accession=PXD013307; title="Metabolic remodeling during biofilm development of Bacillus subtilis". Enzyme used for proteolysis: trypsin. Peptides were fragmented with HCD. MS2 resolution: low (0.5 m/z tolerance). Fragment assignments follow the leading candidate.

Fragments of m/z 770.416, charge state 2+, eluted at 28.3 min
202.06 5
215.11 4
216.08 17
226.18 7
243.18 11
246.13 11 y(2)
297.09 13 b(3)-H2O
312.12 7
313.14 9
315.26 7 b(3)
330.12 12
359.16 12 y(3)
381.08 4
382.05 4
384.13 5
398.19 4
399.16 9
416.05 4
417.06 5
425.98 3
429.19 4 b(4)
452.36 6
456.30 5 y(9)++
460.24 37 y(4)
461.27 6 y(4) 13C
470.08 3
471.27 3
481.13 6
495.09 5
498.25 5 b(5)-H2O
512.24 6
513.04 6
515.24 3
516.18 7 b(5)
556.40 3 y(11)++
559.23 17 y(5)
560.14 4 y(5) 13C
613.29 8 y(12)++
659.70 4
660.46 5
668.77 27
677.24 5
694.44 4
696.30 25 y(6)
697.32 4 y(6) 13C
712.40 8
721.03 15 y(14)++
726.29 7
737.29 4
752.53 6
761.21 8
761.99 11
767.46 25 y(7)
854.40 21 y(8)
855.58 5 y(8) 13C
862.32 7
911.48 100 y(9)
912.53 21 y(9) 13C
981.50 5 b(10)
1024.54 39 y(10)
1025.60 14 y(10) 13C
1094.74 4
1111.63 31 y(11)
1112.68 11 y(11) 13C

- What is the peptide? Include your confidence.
  VSQNSLGSAHVTLAR
Certainty: 99%

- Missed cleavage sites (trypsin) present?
  None.

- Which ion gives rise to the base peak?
  At m/z 911.48 the ion is y(9), which denotes the last 9 residues (GSAHVTLAR), charge 1+.